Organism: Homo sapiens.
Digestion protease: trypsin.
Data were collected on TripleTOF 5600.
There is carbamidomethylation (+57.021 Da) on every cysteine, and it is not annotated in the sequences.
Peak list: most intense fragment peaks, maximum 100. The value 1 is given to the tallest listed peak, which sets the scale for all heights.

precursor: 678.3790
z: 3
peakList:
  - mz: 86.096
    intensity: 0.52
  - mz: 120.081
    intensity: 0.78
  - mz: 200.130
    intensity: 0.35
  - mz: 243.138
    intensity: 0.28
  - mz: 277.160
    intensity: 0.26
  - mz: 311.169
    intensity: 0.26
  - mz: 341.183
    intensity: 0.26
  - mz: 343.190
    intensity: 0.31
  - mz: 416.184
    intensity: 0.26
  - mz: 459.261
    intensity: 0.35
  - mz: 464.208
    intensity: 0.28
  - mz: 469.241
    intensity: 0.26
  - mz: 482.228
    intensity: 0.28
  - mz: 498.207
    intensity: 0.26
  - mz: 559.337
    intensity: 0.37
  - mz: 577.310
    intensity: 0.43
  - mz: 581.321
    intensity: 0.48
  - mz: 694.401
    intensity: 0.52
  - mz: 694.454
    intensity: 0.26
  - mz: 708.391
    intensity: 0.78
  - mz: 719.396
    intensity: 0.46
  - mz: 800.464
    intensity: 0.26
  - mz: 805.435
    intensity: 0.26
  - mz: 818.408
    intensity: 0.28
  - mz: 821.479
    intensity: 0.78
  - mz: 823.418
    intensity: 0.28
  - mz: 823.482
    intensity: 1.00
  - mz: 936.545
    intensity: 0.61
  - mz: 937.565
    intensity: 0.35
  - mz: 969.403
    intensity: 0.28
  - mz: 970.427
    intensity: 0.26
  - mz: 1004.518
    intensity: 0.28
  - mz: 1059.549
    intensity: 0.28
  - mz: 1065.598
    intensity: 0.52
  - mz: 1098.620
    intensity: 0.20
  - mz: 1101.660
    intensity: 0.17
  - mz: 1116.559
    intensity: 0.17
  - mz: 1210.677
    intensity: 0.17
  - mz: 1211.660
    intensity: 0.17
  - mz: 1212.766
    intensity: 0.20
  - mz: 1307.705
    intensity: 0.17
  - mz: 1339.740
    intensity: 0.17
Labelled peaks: 581.32 = y(5); 694.40 = y(6); 936.55 = y(8); 1065.60 = y(9); 708.39 = b(7); 821.48 = b(8); 1210.68 = b(11); 1339.74 = b(12); 805.44 = y(7)-H2O; 1307.71 = y(11)-H2O; 482.23 = int(PPDAT); 86.10 = immonium L/I; 120.08 = immonium F
Putative peptide: IPPDATLIFEIELYAVTK
Match confidence: 90%
Molecular formula: C97H153N19O28 | Precursor mass error: +0.9 ppm | Backbone bonds with an ion: 7 of 17 | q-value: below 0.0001 | Source protein: Peptidyl-prolyl cis-trans isomerase FKBP7 (FKBP7, Q9Y680) | Neutral mass: 2032.115 Da